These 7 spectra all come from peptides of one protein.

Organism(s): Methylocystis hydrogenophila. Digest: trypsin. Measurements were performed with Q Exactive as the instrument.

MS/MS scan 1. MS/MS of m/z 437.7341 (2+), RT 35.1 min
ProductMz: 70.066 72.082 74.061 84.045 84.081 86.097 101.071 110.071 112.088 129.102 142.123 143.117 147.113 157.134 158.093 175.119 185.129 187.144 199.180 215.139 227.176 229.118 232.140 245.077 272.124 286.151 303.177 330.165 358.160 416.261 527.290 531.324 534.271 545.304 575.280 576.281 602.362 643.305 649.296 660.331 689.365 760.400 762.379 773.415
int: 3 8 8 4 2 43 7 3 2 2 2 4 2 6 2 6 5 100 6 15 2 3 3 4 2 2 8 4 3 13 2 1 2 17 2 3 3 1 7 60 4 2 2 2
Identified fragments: 175.119 y(1)+, 232.140 y(2)+, 303.177 y(3)+, 416.261 y(4)+, 545.304 y(5)+, 660.331 y(6)+, 773.415 y(7)+, 215.139 b(2)+, 330.165 b(3)+, 158.093 y(1)-NH3+, 286.151 y(3)-NH3+, 527.290 y(5)-H2O+, 643.305 y(6)-NH3+, 74.061 a(1)+, 187.144 a(2)+, 157.134 internal LA-CO, 185.129 internal LA, 229.118 internal LD, 245.077 internal DE, 358.160 internal LDE, 84.045 immonium E-H2O, 86.097 immonium L/I, 112.088 immonium R-NH3
Assignment: TLDELAGR [firm]

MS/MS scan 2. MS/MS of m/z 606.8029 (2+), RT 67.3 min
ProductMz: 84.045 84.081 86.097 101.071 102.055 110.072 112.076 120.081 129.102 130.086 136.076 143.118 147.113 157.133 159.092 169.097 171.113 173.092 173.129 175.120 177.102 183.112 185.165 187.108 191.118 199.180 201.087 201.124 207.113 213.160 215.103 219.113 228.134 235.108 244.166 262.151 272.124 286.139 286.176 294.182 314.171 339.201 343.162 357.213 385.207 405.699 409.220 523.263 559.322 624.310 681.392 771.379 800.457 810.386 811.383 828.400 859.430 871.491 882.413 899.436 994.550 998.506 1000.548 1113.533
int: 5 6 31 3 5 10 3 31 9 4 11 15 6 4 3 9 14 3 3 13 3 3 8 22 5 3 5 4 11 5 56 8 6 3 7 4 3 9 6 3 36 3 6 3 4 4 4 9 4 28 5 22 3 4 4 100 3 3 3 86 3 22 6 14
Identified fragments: 175.120 y(1)+, 262.151 y(2)+, 409.220 y(3)+, 523.263 y(4)+, 624.310 y(5)+, 771.379 y(6)+, 828.400 y(7)+, 899.436 y(8)+, 998.506 y(9)+, 1113.533 y(10)+, 215.103 b(2)+, 314.171 b(3)+, 385.207 b(4)+, 810.386 y(7)-H2O+, 405.699 y(7)-H2O++, 882.413 y(8)-NH3+, 187.108 a(2)+, 286.176 a(3)+, 357.213 a(4)+, 143.118 internal VA-CO, 171.113 internal VA, 207.113 internal FS-CO, 228.134 internal VAG, 235.108 internal FS, 286.139 internal DVA, 343.162 internal DVAG, 120.081 immonium F, 811.383 y(7)-H2O+ M+1
Assignment: VDVAGFTNFSR [firm]

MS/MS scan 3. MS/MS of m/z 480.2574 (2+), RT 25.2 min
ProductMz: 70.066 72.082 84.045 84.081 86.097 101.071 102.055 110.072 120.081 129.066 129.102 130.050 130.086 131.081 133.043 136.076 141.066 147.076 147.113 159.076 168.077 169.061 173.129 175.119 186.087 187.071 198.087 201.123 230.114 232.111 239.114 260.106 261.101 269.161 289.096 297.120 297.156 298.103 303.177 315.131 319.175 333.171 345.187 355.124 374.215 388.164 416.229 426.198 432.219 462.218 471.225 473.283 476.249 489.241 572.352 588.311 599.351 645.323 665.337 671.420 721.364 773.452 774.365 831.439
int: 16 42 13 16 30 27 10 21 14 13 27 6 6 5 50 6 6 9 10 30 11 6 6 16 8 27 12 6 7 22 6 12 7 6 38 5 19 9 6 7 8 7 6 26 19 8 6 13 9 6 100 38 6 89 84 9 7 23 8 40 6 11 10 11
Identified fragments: 175.119 y(1)+, 303.177 y(2)+, 374.215 y(3)+, 473.283 y(4)+, 572.352 y(5)+, 671.420 y(6)+, 416.229 y(7)++, 129.066 b(2)+, 289.096 b(3)+, 388.164 b(4)+, 101.071 a(2)+, 261.101 a(3)+, 72.082 immonium V, 84.045 immonium Q-NH3, 133.043 immonium C(cam)
Assignment: GAC(cam)VVVAQR [firm]

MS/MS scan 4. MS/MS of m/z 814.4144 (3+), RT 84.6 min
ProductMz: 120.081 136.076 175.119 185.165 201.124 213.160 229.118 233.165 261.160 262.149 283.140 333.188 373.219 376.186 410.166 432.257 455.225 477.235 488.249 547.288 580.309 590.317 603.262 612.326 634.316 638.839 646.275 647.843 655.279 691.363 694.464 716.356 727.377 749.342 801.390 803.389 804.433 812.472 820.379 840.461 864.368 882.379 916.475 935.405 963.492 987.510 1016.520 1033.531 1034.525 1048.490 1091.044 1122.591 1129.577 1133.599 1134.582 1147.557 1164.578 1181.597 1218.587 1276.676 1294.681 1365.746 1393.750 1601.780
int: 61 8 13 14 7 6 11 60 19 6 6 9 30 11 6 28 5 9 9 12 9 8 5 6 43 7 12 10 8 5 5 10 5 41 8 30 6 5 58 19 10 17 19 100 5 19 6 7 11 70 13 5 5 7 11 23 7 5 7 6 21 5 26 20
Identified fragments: 175.119 y(1)+, 262.149 y(2)+, 333.188 y(3)+, 432.257 y(4)+, 547.288 y(5)+, 634.316 y(6)+, 749.342 y(7)+, 820.379 y(8)+, 935.405 y(9)+, 1048.490 y(10)+, 1147.557 y(11)+, 1218.587 y(12)+, 1601.780 y(16)+, 801.390 y(16)++, 1033.531 y(20)++, 1091.044 y(21)++, 1164.578 y(22)++, 261.160 b(2)+, 376.186 b(3)+, 477.235 b(4)+, 590.317 b(5)+, 840.461 b(7)+, 1122.591 b(10)+, 612.326 b(11)++, 1294.681 b(12)+, 647.843 b(12)++, 1393.750 b(13)+, 1276.676 b(12)-H2O+, 638.839 b(12)-H2O++, 233.165 a(2)+, 1365.746 a(13)+, 185.165 internal VI-CO, 201.124 internal ID-CO, 213.160 internal VI, 229.118 internal ID, 283.140 internal PGQ, 455.225 internal PGQTA, 120.081 immonium F
Assignment: LFDTLLHPGQTAVIDADSDVASR [firm]

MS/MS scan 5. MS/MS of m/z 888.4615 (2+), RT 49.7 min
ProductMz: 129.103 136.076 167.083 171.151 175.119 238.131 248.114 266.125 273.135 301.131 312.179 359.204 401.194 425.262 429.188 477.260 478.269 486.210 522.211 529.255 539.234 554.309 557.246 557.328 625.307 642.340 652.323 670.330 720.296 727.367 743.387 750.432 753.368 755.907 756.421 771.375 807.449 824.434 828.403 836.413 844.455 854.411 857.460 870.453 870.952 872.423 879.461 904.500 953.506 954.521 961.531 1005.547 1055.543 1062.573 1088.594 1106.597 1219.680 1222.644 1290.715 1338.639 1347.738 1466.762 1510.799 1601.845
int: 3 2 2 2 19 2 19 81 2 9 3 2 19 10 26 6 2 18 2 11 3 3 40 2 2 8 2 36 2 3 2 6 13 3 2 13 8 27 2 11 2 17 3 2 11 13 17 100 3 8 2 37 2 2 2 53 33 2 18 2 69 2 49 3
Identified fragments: 175.119 y(1)+, 312.179 y(2)+, 425.262 y(3)+, 554.309 y(4)+, 750.432 y(6)+, 807.449 y(7)+, 904.500 y(8)+, 1005.547 y(9)+, 1106.597 y(10)+, 1219.680 y(11)+, 1290.715 y(12)+, 1347.738 y(13)+, 1510.799 y(14)+, 755.907 y(14)++, 824.434 y(15)++, 266.125 b(3)+, 429.188 b(4)+, 486.210 b(5)+, 557.246 b(6)+, 670.330 b(7)+, 771.375 b(8)+, 872.423 b(9)+, 1088.594 y(10)-H2O+, 248.114 b(3)-H2O+, 539.234 b(6)-H2O+, 652.323 b(7)-H2O+, 753.368 b(8)-H2O+, 854.411 b(9)-H2O+, 238.131 a(3)+, 401.194 a(4)+, 529.255 a(6)+, 642.340 a(7)+, 743.387 a(8)+, 879.461 prec-H2O++, 273.135 internal HY-CO, 301.131 internal HY, 136.076 immonium Y
Assignment: GAHYGALTTPGPVELHR [firm]

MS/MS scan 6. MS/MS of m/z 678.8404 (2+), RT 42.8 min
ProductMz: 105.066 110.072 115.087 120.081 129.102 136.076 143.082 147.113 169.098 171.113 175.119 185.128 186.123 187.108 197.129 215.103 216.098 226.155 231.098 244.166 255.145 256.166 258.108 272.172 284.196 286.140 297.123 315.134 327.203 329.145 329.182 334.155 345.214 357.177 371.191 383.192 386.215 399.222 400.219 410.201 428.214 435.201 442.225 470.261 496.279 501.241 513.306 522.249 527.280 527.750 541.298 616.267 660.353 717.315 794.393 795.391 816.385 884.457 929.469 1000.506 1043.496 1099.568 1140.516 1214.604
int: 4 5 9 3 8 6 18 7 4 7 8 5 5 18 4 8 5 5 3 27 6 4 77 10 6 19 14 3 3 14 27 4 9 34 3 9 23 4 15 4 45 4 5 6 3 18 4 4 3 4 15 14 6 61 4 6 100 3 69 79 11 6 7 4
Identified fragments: 175.119 y(1)+, 272.172 y(2)+, 386.215 y(3)+, 501.241 y(4)+, 616.267 y(5)+, 717.315 y(6)+, 816.385 y(7)+, 929.469 y(8)+, 1000.506 y(9)+, 1099.568 y(10)+, 1214.604 y(11)+, 143.082 b(2)+, 258.108 b(3)+, 357.177 b(4)+, 428.214 b(5)+, 541.298 b(6)+, 255.145 y(2)-NH3+, 410.201 b(5)-H2O+, 115.087 a(2)+, 329.182 a(4)+, 400.219 a(5)+, 513.306 a(6)+, 171.113 internal VA, 185.128 internal AI, 187.108 internal DV-CO, 215.103 internal DV, 284.196 internal VAI, 286.140 internal ADV, 399.222 internal DVAI
Assignment: AADVAIVTDDNPR [firm]

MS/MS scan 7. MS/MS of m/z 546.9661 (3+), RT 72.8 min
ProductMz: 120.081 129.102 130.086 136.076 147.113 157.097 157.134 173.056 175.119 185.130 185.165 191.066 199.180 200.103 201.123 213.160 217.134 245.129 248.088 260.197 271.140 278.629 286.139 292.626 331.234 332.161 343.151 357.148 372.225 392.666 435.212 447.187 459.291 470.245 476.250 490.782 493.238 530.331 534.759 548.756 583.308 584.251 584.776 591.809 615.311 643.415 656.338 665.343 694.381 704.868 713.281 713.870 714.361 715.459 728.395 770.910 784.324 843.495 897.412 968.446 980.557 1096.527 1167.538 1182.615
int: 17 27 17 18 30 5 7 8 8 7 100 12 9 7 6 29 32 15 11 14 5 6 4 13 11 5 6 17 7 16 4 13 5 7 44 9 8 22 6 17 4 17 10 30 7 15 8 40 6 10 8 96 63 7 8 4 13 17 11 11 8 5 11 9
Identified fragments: 147.113 y(1)+, 260.197 y(2)+, 331.234 y(3)+, 459.291 y(4)+, 530.331 y(5)+, 643.415 y(6)+, 843.495 y(8)+, 980.557 y(9)+, 490.782 y(9)++, 1182.615 y(11)+, 591.809 y(11)++, 665.343 y(12)++, 713.870 y(13)++, 476.250 y(13)+++, 213.160 b(2)+, 129.102 y(1)-H2O+, 130.086 y(1)-NH3+, 656.338 y(12)-H2O++, 704.868 y(13)-H2O++, 185.165 a(2)+, 157.134 internal AI-CO, 185.130 internal AI, 200.103 internal AQ, 217.134 internal PF-CO, 245.129 internal PF, 271.140 internal AQA, 332.161 internal PFS, 447.187 internal PFSD, 120.081 immonium F
Assignment: VLPFSDHEAIAQALK [firm]

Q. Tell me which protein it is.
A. UDP-N-acetylmuramoyl-L-alanyl-D-glutamate--2,6-diaminopimelate ligase (murE, A0A3G8M4P9, Methylocystis rosea).

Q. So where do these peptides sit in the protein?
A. GACVVVAQR (58-66), GAHYGALTTPGPVELHR (139-155), TLDELAGR (156-163), VDVAGFTNFSR (187-197), LFDTLLHPGQTAVIDADSDVASR (216-238), AADVAIVTDDNPR (391-403), VLPFSDHEAIAQALK (465-479).

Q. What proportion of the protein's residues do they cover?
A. 20% of the protein: 96 of 483 residues.